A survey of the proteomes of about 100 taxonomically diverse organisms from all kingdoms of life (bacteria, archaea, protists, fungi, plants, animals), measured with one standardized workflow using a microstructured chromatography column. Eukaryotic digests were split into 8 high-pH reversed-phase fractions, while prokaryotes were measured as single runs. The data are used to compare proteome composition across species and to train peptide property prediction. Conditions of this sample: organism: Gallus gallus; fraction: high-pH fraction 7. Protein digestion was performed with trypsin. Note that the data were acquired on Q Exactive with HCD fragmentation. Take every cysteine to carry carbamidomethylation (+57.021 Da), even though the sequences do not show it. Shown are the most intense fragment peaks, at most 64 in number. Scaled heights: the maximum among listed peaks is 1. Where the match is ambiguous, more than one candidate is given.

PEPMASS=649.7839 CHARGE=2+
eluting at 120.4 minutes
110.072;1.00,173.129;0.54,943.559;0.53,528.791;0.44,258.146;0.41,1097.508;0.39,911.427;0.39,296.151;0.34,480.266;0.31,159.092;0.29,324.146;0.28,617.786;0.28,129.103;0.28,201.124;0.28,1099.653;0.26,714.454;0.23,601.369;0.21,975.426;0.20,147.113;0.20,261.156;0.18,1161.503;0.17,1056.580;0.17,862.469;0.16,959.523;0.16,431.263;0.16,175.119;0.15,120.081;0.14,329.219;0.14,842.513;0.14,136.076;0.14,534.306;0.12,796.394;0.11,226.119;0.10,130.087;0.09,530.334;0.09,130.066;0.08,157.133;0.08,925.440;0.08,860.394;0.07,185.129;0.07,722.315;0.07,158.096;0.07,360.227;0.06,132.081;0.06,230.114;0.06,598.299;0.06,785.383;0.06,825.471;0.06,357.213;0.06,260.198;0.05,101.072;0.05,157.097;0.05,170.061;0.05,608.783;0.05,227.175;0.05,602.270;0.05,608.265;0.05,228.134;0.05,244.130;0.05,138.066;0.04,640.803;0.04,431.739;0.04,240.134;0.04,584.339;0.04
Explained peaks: 110.072 is imm H, 120.081 is imm F, 136.076 is imm Y, 159.092 is imm W, 175.119 is y1+, 296.151 is a2+, 324.146 is b2+, 534.306 is y4-CH4SO+, 598.299 is y4+, 617.786 is precursor-CH4SO++, 796.394 is y6-CH4SO+, 860.394 is y6+, 911.427 is y7-CH4SO+, 975.426 is y7+, 1097.508 is y8-CH4SO+, 1161.503 is y8+
Best match: HWDFDM[Oxidation]YIR [80%]; alternatively another sequence or form [20%]